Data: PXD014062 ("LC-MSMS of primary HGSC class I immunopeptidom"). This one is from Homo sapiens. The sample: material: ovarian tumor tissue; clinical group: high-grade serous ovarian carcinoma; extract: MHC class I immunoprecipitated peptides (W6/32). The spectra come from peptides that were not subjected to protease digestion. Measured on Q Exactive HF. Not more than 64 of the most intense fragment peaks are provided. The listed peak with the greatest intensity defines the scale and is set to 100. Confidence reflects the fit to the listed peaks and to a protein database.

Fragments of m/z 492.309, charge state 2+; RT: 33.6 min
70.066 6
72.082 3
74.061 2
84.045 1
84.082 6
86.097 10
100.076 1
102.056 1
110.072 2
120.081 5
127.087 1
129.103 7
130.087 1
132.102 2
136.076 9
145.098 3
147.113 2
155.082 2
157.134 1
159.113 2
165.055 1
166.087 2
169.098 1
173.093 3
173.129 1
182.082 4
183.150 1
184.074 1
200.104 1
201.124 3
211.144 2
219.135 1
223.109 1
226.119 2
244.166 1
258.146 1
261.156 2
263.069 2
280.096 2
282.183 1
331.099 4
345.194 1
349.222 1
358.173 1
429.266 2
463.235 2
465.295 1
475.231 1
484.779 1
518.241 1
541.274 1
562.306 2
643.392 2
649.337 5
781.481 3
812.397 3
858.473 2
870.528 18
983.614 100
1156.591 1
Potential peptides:
  LARVQGRAL, probable
Calculated mass: 982.6036 Da; Share of listed intensity explained: 55%; Backbone bonds with an ion: 4 of 8; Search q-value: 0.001
Explained peaks:
| m/z | ion |
|---|---|
| 72.082 | Imm-V |
| 84.045 | Imm-Q-NH3 |
| 86.097 | Imm-L/I |
| 132.102 | y1 |
| 157.134 | a2 |
| 643.392 | y6 |
| 781.481 | b7 |
| 870.528 | y8 |
| 983.614 | prec |